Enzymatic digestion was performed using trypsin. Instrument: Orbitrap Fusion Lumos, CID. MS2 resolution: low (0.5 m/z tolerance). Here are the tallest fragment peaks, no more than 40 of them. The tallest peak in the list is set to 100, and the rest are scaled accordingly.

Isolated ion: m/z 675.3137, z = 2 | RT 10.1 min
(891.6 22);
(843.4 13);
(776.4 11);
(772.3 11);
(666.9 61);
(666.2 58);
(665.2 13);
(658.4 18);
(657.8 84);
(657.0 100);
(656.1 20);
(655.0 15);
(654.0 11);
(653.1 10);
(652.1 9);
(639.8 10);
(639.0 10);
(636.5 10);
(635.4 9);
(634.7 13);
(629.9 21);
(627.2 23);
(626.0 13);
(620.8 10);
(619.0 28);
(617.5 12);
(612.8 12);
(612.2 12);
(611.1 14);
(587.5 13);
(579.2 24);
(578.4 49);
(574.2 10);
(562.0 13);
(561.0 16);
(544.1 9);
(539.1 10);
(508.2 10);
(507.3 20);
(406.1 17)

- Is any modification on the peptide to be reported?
  None.

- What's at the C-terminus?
  Lysine [K].

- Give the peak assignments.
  {"406.1": "y4", "507.3": "y5", "574.2": "b6", "578.4": "y6", "579.2": "y6 iso1", "639.8": "y13(2+)", "666.2": "precursor-H2O(2+)", "772.3": "b8", "776.4": "y8", "843.4": "b9", "891.6": "y9"}

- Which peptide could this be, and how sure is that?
  AGSNEDVVATDGSK (very strong)

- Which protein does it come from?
  Phage capsid protein (NCTC503_01470, A0A4U9RDN9, Hathewaya histolytica), residues 240 to 253.

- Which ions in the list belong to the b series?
  b6, b8 and b9.